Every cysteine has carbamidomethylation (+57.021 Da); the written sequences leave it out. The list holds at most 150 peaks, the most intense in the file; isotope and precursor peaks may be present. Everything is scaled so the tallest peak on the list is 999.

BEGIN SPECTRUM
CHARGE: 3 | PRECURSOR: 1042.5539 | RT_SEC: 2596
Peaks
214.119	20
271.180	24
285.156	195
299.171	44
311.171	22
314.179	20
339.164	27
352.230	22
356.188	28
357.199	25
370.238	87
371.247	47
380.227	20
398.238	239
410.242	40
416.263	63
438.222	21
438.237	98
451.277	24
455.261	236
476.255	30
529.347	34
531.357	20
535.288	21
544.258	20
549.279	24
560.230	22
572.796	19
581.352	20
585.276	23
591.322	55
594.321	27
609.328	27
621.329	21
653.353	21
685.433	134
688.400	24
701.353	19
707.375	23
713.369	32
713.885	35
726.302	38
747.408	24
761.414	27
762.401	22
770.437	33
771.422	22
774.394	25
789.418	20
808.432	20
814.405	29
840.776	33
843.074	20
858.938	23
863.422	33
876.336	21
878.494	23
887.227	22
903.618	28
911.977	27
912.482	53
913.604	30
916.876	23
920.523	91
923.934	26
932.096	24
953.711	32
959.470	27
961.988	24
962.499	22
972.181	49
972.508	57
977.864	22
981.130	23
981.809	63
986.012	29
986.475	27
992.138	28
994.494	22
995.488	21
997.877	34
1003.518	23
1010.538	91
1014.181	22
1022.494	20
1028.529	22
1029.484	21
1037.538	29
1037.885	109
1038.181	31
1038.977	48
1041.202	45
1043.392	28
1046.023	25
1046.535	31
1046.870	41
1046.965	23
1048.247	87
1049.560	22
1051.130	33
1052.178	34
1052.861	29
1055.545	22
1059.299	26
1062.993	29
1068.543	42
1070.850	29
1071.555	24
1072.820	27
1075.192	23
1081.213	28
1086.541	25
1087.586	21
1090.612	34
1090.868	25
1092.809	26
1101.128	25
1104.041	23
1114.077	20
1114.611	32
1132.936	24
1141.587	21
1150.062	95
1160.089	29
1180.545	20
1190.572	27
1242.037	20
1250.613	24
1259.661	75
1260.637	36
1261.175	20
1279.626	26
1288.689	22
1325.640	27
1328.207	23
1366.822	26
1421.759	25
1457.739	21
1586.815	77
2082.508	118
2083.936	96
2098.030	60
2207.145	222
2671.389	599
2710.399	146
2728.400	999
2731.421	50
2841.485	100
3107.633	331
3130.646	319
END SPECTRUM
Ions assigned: y3 +LQR = 416.263 | y4 +L = 529.347 | y6 +GV = 685.433 | y15 = 1586.815 | y18²⁺ +HQA = 961.988 | y22²⁺ = 1160.089 | y26 = 2671.389 | y27 +G = 2728.400 | y28 +I = 2841.485 | b2 +VN = 214.119 | b3 +A = 285.156 | b4 +I = 398.238 | b5 +G = 455.261 | b7 +PG = 609.328 | b10 +PTL = 920.523 | b19²⁺ = 911.977 | b23²⁺ = 1150.062 | b28 = 2710.399 | y20-H2O²⁺ = 1046.023 | b4-H2O = 380.227 | b5-NH3 = 438.237 | b6-NH3 = 535.288 | b7-H2O = 591.322 | b9-H2O = 789.418 | b12-NH3 = 1087.586 | b16-H2O²⁺ = 761.414 | internal NAI = 299.171 | internal PSVHQ = 549.279 | b19²⁺ iso1 = 912.482
Assignment: VNAIGPGPTLPSVHQAPGEFEAEAAGVLLQR
How sure: high
PTMs: none
Theoretical neutral mass: 3124.6305 Da
Precursor mass error: +3.0 ppm
Observed mass: 3124.640 Da

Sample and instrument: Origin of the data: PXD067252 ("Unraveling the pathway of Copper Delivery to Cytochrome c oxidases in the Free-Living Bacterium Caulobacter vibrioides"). The sample was sourced from Caulobacter vibrioides NA1000. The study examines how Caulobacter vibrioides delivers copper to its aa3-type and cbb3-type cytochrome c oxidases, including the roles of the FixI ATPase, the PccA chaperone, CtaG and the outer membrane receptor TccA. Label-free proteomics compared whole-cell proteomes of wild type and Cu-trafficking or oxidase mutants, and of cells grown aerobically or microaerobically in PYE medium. Recorded for this sample: strain: NA1000; material: whole cells. Digestion of the proteins employed trypsin. Spectra from timsTOF Pro.